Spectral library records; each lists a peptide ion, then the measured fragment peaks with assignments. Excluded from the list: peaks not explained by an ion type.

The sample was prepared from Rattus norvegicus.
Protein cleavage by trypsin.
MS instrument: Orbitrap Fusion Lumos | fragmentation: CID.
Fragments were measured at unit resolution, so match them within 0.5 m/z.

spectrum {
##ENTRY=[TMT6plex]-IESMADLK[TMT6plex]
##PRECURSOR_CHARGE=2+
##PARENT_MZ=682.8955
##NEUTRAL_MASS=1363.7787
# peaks
1023.5 [37][y7 13C] 1022.5 [226][y7] 1004.5 [40][y7-H2O]
989.5 [74][b7] 893.5 [217][y6] 877.6 [68][b6 13C]
876.5 [999][b6] 806.5 [48][y5] 788.4 [68][y5-H2O]
761.4 [81][b5] 690.3 [63][b4] 675.4 [80][y4]
673.9 [168][p-H2O++] 604.5 [110][y3] 559.4 [106][b3]
490.3 [49][y2 13C] 489.3 [958][y2] 473.2 [30][b2 13C]
472.3 [192][b2] 444.2 [32][a2] 376.2 [104][y1]
343.2 [91][b1] 315.3 [70][a1]
}
Chance of being right: 99%

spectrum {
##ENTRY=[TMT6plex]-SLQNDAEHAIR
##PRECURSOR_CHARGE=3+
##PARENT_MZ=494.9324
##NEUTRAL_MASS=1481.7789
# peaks
987.5 [135][b7] 858.4 [85][b6] 788.4 [87][b5 13C]
787.4 [224][b5] 696.3 [141][y6] 672.4 [68][b4]
655.0 [91][b10++] 625.3 [296][y5] 598.5 [130][b9++]
562.9 [230][b8++] 559.3 [54][b3 13C] 558.2 [308][b3]
489.1 [999][p-H2O+++] 463.4 [137][y8++] 430.3 [232][b2]
406.3 [72][y7++] 394.3 [221][b5++] 359.2 [203][y3]
348.7 [255][y6++] 304.3 [66][y5-H2O++] 288.2 [87][y2]
248.8 [221][y4++] 175.2 [117][y1]
}
Chance of being right: 99%

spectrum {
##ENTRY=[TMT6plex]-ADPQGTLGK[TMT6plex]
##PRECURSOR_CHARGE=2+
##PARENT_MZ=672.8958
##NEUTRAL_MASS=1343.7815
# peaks
1044.6 [37][y8] 969.5 [12][b8] 930.6 [42][y7 13C]
929.6 [999][y7] 911.5 [37][y7-H2O] 894.4 [17][b7-H2O]
799.4 [19][b6] 704.4 [53][y5] 698.3 [12][b5]
664.0 [132][p-H2O++] 647.4 [21][y4] 546.3 [38][y3]
433.2 [63][y2] 416.3 [741][b2] 415.3 [22][y2-H2O]
376.2 [17][y1] 301.2 [44][b1] 273.2 [18][a1]
}
Chance of being right: 99%

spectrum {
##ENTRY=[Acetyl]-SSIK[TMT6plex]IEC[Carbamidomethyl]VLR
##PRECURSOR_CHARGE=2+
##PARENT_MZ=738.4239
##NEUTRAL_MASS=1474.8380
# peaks
1301.8 [643][b9] 1188.6 [425][b8] 1146.7 [140][y7]
1129.7 [59][y7-NH3] 1089.6 [247][b7] 929.5 [818][b6]
800.5 [433][b5] 789.4 [287][y6] 729.4 [999][p-H2O++]
687.4 [544][b4] 676.3 [190][y5] 673.9 [397][y9++]
665.1 [112][y9-H2O++] 659.2 [239][y5-NH3] 630.3 [201][y8++]
573.8 [190][y7++] 547.2 [671][y4] 530.2 [91][y4-NH3]
}
Chance of being right: 99%

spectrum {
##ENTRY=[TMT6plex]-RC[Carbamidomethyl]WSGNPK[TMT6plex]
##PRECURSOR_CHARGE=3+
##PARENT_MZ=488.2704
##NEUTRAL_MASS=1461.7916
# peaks
990.5 [68][b6] 731.4 [59][y5] 715.3 [92][b3-NH3]
645.5 [111][y4 13C] 644.5 [294][y4] 587.3 [62][y3]
529.3 [75][b2-NH3] 495.9 [234][b6++] 482.5 [773][p-H2O+++]
474.3 [182][y2 13C] 473.3 [999][y2] 455.3 [131][y2-H2O]
438.9 [166][b5++] 410.4 [90][b4++] 377.3 [85][y1 13C]
376.3 [323][y1] 237.2 [195][y2++]
}
Chance of being right: 99%

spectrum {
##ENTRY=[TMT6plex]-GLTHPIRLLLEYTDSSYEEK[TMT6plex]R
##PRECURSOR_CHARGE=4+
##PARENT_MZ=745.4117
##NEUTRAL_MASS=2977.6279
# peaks
1224.4 [109][b19++] 1004.7 [70][b7] 988.1 [166][y14++]
935.8 [386][b20+++] 931.7 [105][y13++] 926.5 [657][b14++]
917.5 [180][b14-H2O++] 875.0 [149][y12++] 869.2 [57][b13++]
818.3 [111][y11++ or b12++] 754.0 [69][y10++] 672.6 [115][b10++ or y9++]
639.4 [68][b4 13C] 638.3 [137][b4] 564.5 [999][y7++]
501.4 [52][b3] 266.7 [113][y2++]
}
Chance of being right: 99%